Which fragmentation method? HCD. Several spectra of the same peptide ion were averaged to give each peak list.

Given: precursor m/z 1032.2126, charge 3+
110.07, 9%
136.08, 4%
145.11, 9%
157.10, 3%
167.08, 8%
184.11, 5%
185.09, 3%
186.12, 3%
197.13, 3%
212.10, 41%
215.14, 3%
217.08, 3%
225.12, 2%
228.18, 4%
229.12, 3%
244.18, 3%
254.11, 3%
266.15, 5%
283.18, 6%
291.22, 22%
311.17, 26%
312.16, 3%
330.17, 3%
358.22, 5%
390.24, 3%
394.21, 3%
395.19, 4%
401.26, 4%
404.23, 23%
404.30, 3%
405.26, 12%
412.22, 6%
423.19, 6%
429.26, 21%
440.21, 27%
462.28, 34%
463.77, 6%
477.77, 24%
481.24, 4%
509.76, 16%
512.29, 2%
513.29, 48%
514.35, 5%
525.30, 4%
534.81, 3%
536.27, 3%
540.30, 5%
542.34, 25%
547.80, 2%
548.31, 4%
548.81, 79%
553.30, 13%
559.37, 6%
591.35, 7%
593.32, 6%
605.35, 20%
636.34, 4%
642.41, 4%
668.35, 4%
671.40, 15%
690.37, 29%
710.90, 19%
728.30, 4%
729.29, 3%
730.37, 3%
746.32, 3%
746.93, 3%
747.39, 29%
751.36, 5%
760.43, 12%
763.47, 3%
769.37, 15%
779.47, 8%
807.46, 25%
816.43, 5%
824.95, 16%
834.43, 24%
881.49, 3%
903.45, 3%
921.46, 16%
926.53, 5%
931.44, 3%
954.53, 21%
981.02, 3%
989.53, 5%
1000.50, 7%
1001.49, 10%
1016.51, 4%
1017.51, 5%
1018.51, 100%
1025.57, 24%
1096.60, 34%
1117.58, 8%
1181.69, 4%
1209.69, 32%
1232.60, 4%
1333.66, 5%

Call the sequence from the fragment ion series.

With a charge of 3+, the precursor at m/z 1032.2126 amounts to 3093.616 Da as a neutral molecule.

Reading the y ions from the C-terminus, with water plus a proton (19.018) as the start:
y1 291.22: +272.20 = K(+144.10)
y2 405.26: +114.04 = N
y3 462.28: +57.02 = G
y4 593.32: +131.04 = M
y5 690.37: +97.05 = P
y6 747.39: +57.02 = G
y7 834.43: +87.04 = S
y8 921.46: +87.03 = S
y9 1018.51: +97.05 = P
y10 1117.58: +99.07 = V
y11 1232.60: +115.02 = D
y12 1333.66: +101.06 = T
Spacing between the final y ion and MH+: 1760.96 = a gap, not read here

b series, read from the N-terminus, beginning at a proton (1.007):
b1 244.18: +243.17 = V with the terminal +144.10
b2 358.22: +114.04 = N
b3 429.26: +71.04 = A
b4 542.34: +113.08 = L/I
b6 807.46: +265.12 = maybe H + Q; order not shown
b7 954.53: +147.07 = F
b8 1025.57: +71.04 = A
b9 1096.60: +71.03 = A
b10 1209.69: +113.09 = L/I

Given the precursor mass, the b ion at 1209.69 and the y ion at 1333.66 break bonds that are 552.28 apart: a gap, not read here

Combined: (itraq4)-VNAL[265.12 Da]FAAL[552.28 Da]TDVPSSGPMGNK(itraq4). These steps give only the mass of each gap. Each L may be isoleucine.

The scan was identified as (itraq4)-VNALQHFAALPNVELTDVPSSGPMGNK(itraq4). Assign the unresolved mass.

QH accounts for the 265.12 gap (calc. 265.117).
PNVEL accounts for the 552.28 gap (calc. 552.291).
Whole peptide: calculated 3093.616 Da, measured 3093.616.

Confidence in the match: 0.99
Fragment ions: 110.07 -> immonium H; 145.11 -> tag ion; 157.10 -> internal-PS-CO; 167.08 -> internal-PS-H2O; 184.11 -> internal-PN-CO; 185.09 -> internal-PS; 197.13 -> internal-VP; 212.10 -> internal-PN; 215.14 -> internal-LT; 217.08 -> internal-TD; 229.12 -> internal-VE; 244.18 -> b1; 291.22 -> y1; 311.17 -> internal-PNV; 312.16 -> internal-DVP; 330.17 -> internal-LTD; 358.22 -> b2; 401.26 -> a3; 404.23 -> b6^2; 405.26 -> y2; 429.26 -> b3; 440.21 -> internal-PNVE; 462.28 -> y3; 477.77 -> b7^2; 509.76 -> y9^2; 513.29 -> b8^2; 514.35 -> a4; 542.34 -> b4; 548.81 -> b9^2; 553.30 -> internal-PNVEL; 593.32 -> y4; 605.35 -> b10^2; 690.37 -> y5; 710.90 -> b12^2; 730.37 -> y6-NH3; 747.39 -> y6; 760.43 -> b13^2; 779.47 -> a6; 807.46 -> b6; 824.95 -> b14^2; 834.43 -> y7; 881.49 -> b15^2; 903.45 -> y8-H2O; 921.46 -> y8; 926.53 -> a7; 954.53 -> b7; 981.02 -> b17-NH3^2; 989.53 -> b17^2; 1000.50 -> y9-H2O; 1001.49 -> y9-NH3; 1018.51 -> y9; 1025.57 -> b8; 1096.60 -> b9; 1117.58 -> y10; 1181.69 -> a10; 1209.69 -> b10; 1232.60 -> y11; 1333.66 -> y12